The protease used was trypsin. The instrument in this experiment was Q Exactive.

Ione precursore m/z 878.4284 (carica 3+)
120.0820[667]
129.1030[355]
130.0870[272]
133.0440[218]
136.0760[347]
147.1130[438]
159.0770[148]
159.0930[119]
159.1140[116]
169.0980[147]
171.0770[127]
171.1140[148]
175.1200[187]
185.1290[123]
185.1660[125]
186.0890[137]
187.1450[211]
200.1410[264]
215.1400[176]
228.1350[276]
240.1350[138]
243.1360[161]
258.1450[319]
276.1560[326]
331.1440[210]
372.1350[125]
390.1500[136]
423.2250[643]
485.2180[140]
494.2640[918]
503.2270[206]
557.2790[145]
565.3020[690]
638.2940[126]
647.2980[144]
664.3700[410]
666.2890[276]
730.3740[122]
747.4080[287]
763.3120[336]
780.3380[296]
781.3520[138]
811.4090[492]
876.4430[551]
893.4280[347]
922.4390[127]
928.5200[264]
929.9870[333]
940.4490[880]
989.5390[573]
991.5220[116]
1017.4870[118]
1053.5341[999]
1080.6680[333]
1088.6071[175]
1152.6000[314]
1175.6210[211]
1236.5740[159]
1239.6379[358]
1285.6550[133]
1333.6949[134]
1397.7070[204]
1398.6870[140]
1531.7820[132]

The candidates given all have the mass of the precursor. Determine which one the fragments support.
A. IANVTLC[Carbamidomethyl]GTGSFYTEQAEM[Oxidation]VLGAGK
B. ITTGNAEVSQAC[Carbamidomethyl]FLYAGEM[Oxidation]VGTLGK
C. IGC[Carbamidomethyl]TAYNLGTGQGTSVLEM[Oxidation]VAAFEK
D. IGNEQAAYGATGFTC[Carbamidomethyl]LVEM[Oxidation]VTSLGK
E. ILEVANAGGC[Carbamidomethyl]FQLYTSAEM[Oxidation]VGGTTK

(C)

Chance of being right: 99%
Explained peaks:
147.1130,y1
276.1560,y2
423.2250,y3
494.2640,y4
565.3020,y5
664.3700,y6
811.4090,y7
940.4490,y8
1053.5341,y9
1152.6000,y10
1239.6379,y11
1397.7070,y13
171.1140,b2
331.1440,b3
503.2270,b5
666.2890,b6
780.3380,b7
893.4280,b8
1236.5740,b12
129.1030,y1-H2O
130.0870,y1-NH3
258.1450,y2-H2O
747.4080,y7-CH4SO
922.4390,y8-H2O
989.5390,y9-CH4SO
1088.6071,y10-CH4SO
485.2180,b5-H2O
763.3120,b7-NH3
159.0770,internal GT
186.0890,internal GQ
200.1410,internal NL-CO
215.1400,internal LE-CO
228.1350,internal NL
243.1360,internal LE
120.0820,imm F
133.0440,imm C(cam)
136.0760,imm Y